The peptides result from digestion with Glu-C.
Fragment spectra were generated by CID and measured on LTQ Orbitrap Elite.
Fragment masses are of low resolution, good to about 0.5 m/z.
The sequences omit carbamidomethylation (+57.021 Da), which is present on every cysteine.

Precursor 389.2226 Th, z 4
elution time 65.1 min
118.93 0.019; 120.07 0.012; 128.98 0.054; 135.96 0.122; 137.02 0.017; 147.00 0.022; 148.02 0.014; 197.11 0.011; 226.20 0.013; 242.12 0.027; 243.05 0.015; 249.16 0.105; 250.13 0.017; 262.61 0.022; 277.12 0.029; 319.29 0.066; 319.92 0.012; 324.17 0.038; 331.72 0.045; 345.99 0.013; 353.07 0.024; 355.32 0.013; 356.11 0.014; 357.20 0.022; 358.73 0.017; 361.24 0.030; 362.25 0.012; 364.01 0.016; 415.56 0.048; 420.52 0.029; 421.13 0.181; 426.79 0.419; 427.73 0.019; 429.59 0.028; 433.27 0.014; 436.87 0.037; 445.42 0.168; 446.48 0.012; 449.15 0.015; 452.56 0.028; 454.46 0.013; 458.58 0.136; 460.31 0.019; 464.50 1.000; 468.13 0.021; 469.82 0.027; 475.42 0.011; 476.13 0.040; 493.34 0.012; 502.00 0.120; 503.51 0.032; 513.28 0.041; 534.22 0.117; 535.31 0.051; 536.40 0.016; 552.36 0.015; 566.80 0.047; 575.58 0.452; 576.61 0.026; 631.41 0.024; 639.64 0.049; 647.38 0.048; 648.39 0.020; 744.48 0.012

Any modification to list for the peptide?
The answer is no.

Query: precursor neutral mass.
Evaluating 4 × (m/z − 1.00728) gives 1552.861 Da.

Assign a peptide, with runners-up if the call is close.
YLKFLNKITREE (secure)

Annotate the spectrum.
imm. Y (135.96), a2 (249.16), y10+++ or b10+++ (426.79), y7++ or b7-H2O++ (445.42), y11+++ (464.50), y8++ or b8-H2O++ (502.00), y4 (534.22), y9++ (575.58)

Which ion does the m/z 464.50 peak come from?
The ion y11+++ accounts for m/z 464.50: the last 11 residues (LKFLNKITREE), charge 3+.